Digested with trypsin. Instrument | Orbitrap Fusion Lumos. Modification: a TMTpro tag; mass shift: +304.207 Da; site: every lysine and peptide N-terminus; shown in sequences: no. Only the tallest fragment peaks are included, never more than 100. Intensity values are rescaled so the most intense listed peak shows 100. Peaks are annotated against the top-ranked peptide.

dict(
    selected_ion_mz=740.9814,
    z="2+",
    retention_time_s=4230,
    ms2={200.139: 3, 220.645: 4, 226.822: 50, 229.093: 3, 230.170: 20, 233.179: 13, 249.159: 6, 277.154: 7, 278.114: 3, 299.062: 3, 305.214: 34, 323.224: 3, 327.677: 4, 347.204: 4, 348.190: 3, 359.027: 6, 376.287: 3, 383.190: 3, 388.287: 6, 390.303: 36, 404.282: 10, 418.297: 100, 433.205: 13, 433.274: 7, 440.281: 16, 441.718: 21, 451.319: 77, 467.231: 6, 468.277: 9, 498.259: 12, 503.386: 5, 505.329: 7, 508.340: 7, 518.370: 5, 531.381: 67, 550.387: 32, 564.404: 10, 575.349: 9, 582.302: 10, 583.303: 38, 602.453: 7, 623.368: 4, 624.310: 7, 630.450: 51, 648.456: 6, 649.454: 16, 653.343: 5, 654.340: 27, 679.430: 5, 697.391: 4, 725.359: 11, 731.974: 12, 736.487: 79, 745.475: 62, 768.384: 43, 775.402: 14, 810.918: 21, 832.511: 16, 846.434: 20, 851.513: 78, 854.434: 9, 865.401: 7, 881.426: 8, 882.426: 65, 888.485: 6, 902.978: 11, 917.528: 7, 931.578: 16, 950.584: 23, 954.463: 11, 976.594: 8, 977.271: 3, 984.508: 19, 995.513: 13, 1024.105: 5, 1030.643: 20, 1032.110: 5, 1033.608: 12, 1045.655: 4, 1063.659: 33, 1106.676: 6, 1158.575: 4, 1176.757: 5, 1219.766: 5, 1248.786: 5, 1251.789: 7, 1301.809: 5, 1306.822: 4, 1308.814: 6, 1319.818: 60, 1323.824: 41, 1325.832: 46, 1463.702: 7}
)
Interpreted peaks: [(451.319, "y1"), (550.387, "y2"), (649.454, "y3"), (736.487, "y4"), (851.513, "y5"), (950.584, "y6"), (1063.659, "y7"), (418.297, "b1"), (531.381, "b2"), (630.450, "b3"), (745.475, "b4"), (832.511, "b5"), (931.578, "b6"), (1030.643, "b7"), (1045.655, "y7-H2O"), (390.303, "a1"), (503.386, "a2"), (602.453, "a3"), (731.974, "p-H2O 2+"), (305.214, "tag ion")]
ID: ILVN[Deamidated]SVVK
Match confidence: high, 99%
Close rivals: none found
Theoretical neutral mass: 1479.9522 Da
Mass error: -2.6 ppm
Share of listed intensity explained: 46%
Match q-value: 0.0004
Organism: Bdellovibrio bacteriovorus